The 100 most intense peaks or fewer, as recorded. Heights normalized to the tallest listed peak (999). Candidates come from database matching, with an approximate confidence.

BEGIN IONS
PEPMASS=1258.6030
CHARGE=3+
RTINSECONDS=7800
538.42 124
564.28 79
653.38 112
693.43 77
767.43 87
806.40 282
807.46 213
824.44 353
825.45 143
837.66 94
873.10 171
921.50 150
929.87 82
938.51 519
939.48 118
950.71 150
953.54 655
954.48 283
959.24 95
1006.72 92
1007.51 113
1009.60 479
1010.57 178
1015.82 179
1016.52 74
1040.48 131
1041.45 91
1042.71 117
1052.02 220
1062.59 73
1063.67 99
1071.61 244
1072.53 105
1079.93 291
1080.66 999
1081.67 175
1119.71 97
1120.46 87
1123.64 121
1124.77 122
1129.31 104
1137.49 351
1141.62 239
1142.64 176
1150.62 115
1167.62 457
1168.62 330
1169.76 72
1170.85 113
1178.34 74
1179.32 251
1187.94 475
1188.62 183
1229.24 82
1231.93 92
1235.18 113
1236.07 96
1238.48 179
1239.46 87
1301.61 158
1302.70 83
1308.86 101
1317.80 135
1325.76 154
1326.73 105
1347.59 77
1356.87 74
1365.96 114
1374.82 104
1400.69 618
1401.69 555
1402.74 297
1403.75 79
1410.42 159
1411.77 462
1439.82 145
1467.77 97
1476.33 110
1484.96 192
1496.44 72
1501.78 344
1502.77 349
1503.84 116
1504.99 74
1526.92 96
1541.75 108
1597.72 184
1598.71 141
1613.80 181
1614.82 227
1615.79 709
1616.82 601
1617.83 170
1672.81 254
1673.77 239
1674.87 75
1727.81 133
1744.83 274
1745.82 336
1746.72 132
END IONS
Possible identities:
1) [TMTpro]-GSDELFSTC[Carbamidomethyl]VTNGPFIMSSNSASAANGNDSK[TMTpro] (confidence 0.99)
Modified residues: a TMTpro tag on the N-terminus, carbamidomethylation on C9 and a TMTpro tag on K31 | Error: +1.7 ppm | Protein match: Polypyrimidine tract-binding protein 1 (PTBP1, P26599) | Residues: 15-45 | Taxon: Homo sapiens | Stretches of unproven order: G1-D3, P14-F15, S21-A22, S30-K31
Peak identities: y(2) at 538.42; y(3) at 653.38; y(4) at 767.43; y(5) at 824.44; y(6) at 938.51; y(7) at 1009.60; y(8) at 1080.66; y(9) at 1167.62; y(11) at 1325.76; y(12) at 1439.82; y(14) at 1613.80; y(15) at 1744.83; y(15)++ at 873.10; y(20)++ at 1137.49; y(21)++ at 1187.94; y(26)++ at 1484.96; b(3) at 564.28; b(4) at 693.43; b(5) at 806.40; b(6) at 953.54; b(7) at 1040.48; b(8) at 1141.62; b(9) at 1301.61; b(10) at 1400.69; b(11) at 1501.78; b(12) at 1615.79; b(13) at 1672.81; b(15)++ at 959.24; b(16)++ at 1015.82; b(18)++ at 1124.77; b(23)++ at 1347.59; y(6)-NH3 at 921.50; y(8)-H2O at 1062.59; y(9)-NH3 at 1150.62; y(15)-NH3 at 1727.81; y(5) isotope at 825.45; y(6) isotope at 939.48; b(6) isotope at 954.48; y(7) isotope at 1010.57; b(7) isotope at 1041.45; y(8) isotope at 1081.67; b(8) isotope at 1142.64; y(9) isotope at 1168.62; b(9) isotope at 1302.70; y(11) isotope at 1326.73; b(10) isotope at 1401.69; b(11) isotope at 1502.77; y(14) isotope at 1614.82; b(12) isotope at 1616.82; b(13) isotope at 1673.77; y(15) isotope at 1745.82

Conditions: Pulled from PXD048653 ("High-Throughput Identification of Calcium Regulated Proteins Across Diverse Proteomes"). Material from Homo sapiens was analysed. Recorded for this sample: strain: HEK293T; material: cell lysate, soluble fraction after heating; treatment: thermal gradient 42-62 °C (PISA); fraction: 3. The protease here was trypsin. Instrument used: Orbitrap Eclipse. Fragmentation used: CID. Fragment tolerance: 0.5 m/z.